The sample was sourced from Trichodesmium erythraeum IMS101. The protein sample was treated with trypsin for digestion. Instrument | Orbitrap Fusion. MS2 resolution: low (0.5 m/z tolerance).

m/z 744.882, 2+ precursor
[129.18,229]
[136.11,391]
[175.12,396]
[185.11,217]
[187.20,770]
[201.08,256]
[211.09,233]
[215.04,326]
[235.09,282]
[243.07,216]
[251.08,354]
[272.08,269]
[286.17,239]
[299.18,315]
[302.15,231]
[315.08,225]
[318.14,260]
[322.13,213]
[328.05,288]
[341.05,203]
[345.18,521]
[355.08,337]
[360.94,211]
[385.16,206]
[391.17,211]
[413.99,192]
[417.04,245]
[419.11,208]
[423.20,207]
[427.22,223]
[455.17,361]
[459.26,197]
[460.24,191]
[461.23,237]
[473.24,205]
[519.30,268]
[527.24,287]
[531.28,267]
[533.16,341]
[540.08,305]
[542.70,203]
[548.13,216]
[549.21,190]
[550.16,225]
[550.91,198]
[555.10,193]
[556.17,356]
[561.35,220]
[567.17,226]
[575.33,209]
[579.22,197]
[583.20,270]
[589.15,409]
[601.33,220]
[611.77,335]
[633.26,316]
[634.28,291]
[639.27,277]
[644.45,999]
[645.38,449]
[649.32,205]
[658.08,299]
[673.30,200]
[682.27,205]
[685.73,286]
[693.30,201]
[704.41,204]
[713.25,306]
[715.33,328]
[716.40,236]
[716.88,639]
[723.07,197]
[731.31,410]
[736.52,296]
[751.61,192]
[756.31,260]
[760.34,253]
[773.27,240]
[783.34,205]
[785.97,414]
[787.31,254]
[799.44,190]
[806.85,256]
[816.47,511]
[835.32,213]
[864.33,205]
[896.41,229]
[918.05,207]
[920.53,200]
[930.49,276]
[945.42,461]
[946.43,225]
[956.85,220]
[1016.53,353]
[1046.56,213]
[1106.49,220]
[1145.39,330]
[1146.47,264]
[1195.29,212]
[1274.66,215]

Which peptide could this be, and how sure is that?
#1 TIEEAETALADLGR (secure)

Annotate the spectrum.
175.12: y1, 345.18: y3, 460.24: y4, 531.28: y5, 644.45: y6, 715.33: y7, 816.47: y8, 945.42: y9, 1016.53: y10, 1145.39: y11, 1274.66: y12, 215.04: b2, 673.30: b6, 799.44: y8-NH3, 455.17: b4-H2O, 756.31: b7-H2O, 187.20: a2, 473.24: b4 or y9++, 645.38: y6 13C, 946.43: y9 13C, 1146.47: y11 13C

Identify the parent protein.
Phosphoglucosamine mutase (glmM, Q116W4), residues 432 to 445.

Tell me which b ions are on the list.
b2 and b6.

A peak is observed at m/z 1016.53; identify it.
For m/z 1016.53, the assignment is y10: the last 10 residues (AETALADLGR), charge 1+.